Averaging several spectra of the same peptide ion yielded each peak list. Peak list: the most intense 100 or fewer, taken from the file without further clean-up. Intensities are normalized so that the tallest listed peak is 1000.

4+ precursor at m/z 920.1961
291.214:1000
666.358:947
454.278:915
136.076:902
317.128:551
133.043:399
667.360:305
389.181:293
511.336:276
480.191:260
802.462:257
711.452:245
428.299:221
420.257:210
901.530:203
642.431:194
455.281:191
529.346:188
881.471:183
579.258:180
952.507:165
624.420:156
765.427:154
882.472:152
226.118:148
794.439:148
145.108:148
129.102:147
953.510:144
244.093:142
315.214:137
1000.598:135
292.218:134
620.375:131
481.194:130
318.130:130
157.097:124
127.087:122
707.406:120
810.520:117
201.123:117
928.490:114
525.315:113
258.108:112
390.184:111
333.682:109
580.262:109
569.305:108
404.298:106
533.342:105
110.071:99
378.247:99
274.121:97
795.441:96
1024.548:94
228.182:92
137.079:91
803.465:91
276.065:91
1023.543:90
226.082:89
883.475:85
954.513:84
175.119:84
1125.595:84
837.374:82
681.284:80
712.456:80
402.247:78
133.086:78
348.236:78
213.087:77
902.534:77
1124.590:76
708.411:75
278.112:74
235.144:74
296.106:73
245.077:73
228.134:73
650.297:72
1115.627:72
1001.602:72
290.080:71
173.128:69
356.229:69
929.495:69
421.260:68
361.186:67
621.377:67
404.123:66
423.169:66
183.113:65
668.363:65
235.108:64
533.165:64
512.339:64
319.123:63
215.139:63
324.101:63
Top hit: [iTRAQ4plex]-GILTLC[Carbamidomethyl]VVDC[Carbamidomethyl]DENASLC[Carbamidomethyl]ENELSLYVPDYK[iTRAQ4plex]
Probability correct: 99%
Calculated mass: 3676.7554 Da; Backbone bonds with an ion: 14 of 28; Stretches of unproven order: G1-I2, C10-L23
Peak assignments:
- 291.214: y_1
- 454.278: y_2
- 569.305: y_3
- 666.358: y_4
- 333.682: y_4++
- 765.427: y_5
- 928.490: y_6
- 315.214: b_2
- 428.299: b_3
- 529.346: b_4
- 642.431: b_5
- 802.462: b_6
- 901.530: b_7
- 1000.598: b_8
- 1115.627: b_9
- 1024.548: y_7-NH3
- 511.336: b_4-H2O
- 624.420: b_5-H2O
- 173.128: int SL-CO
- 183.113: int SL-H2O
- 201.123: int SL
- 213.087: int PD
- 215.139: int LT
- 226.082: int EN-H2O
- 244.093: int EN
- 245.077: int DE
- 274.121: int LC[Carbamidomethyl]
- 276.065: int DC[Carbamidomethyl]
- 290.080: int C[Carbamidomethyl]E
- 404.123: int C[Carbamidomethyl]EN
- 533.165: int C[Carbamidomethyl]ENE
- 133.043: imm. C(cam)
- 136.076: imm. Y
- 145.108: cleaved tag
- 137.079: imm. Y 13C
- 292.218: y_1 13C
- 455.281: y_2 13C
- 512.339: b_4-H2O 13C
- 667.360: y_4 13C
- 668.363: y_4 13C2
- 803.465: b_6 13C
- 902.534: b_7 13C
- 929.495: y_6 13C
- 1001.602: b_8 13C

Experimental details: Sample origin: Plasmodium falciparum. Which fragmentation method? HCD.